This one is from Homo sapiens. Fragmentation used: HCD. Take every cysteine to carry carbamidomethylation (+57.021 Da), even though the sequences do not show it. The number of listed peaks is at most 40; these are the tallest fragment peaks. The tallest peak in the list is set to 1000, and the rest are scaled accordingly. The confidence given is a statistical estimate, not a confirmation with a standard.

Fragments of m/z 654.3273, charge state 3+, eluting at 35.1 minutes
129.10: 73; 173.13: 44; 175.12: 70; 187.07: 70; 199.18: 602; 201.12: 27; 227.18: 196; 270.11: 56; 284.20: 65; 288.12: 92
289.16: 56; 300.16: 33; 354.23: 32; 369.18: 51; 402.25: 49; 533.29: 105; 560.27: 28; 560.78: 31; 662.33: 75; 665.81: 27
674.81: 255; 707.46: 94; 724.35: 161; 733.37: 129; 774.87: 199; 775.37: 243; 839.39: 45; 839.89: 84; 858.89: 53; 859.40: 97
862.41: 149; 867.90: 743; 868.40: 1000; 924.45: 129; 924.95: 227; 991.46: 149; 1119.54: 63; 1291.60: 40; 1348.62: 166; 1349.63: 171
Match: LLGETVGGDKEEAQ[Deamidated]MINR (prob. 99%)
PTMs: deamidation on Q14
Chemical formula: C81H137N23O31S
Matched intensity: 96%
Protein: Ankyrin repeat and SOCS box protein 6 (ASB6, Q9NWX5)
Position in protein: 220-237
Observed mass: 1959.960 Da
Order not fixed by the main ion series: G8-D9
Explained peaks: 175.12 [y1], 289.16 [y2], 402.25 [y3], 533.29 [y4], 662.33 [y5], 733.37 [y6], 862.41 [y7], 991.46 [y8], 1119.54 [y9], 560.27 [y9++], 1291.60 [y11], 1348.62 [y12], 674.81 [y12++], 724.35 [y13++], 774.87 [y14++], 839.39 [y15++], 867.90 [y16++], 924.45 [y17++], 227.18 [b2], 284.20 [b3], 665.81 [y12-H2O++], 858.89 [y16-H2O++], 859.40 [y16-NH3++], 199.18 [a2], 173.13 [int TV-CO], 187.07 [int GE], 201.12 [int TV], 270.11 [int GET-H2O], 288.12 [int GET], 300.16 [int LGE], 560.78 [y9++ 13C], 775.37 [y14++ 13C], 839.89 [y15++ 13C], 868.40 [y16++ 13C], 924.95 [y17++ 13C], 1349.63 [y12 13C]